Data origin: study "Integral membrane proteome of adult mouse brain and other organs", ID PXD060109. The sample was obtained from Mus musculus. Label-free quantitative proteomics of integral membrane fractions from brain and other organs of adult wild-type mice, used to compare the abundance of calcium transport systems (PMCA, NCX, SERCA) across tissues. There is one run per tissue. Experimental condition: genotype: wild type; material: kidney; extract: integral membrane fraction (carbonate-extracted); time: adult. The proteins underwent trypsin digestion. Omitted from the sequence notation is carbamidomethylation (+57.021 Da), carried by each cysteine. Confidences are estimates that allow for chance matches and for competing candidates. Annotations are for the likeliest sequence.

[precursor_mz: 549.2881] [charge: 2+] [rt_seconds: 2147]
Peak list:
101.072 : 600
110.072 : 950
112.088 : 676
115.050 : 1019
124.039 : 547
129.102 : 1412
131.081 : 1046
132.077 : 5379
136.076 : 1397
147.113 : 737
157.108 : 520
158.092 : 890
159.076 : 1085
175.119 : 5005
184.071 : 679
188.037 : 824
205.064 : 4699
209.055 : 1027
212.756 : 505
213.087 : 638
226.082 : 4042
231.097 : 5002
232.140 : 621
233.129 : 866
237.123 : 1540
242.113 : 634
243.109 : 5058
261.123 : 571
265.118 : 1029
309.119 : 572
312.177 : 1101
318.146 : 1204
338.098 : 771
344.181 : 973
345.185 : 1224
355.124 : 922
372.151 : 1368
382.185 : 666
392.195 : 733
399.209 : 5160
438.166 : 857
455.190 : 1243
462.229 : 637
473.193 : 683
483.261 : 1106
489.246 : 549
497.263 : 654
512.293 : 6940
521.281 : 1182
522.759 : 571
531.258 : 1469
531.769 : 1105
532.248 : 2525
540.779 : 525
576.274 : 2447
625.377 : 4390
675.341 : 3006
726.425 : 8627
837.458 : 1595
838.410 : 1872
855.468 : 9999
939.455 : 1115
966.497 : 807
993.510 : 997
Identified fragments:
- 175.12: y1
- 312.18: y2
- 399.21: y3
- 512.29: y4
- 625.38: y5
- 726.43: y6
- 855.47: y7
- 243.11: b2
- 372.15: b3
- 462.23: b8++
- 157.11: y1-H2O
- 158.09: y1-NH3
- 382.19: y3-NH3
- 837.46: y7-H2O
- 966.50: y8-NH3
- 483.26: y8-H2O++
- 226.08: b2-NH3
- 355.12: b3-NH3
- 455.19: b4-H2O
- 540.78: precursor-NH3++
- 213.09: int. ET-H2O
- 231.10: int. ET
- 344.18: int. ETI
- 101.07: Q immonium
- 110.07: H immonium
- 112.09: R-NH3 immonium
Top candidate: NQETIISHR
Posterior probability: 0.99
Theoretical neutral mass: 1096.5625 Da; Explained intensity: 59%; Cleavages seen: 7 of 8; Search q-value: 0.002; Protein's organism: Mus musculus